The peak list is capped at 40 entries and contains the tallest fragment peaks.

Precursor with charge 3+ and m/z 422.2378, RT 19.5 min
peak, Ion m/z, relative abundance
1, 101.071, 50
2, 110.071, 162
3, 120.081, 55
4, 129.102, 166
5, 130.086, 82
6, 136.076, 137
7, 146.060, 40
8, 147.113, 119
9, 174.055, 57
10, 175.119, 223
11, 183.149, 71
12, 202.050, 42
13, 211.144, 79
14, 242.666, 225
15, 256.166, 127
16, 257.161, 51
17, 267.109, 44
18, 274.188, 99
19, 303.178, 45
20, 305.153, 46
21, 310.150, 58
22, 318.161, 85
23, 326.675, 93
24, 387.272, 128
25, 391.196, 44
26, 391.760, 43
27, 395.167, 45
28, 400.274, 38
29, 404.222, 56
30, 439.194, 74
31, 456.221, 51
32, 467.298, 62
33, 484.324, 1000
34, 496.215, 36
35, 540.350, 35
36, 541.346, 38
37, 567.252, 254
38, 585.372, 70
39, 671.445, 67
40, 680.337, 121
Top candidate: not identified
Measured neutral mass: 1263.692 Da

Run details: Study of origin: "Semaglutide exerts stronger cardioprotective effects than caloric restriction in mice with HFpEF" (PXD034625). This one is from Mus musculus. Sample details: material: blood plasma. Digestion of the proteins employed trypsin. The peptide ions were fragmented by HCD.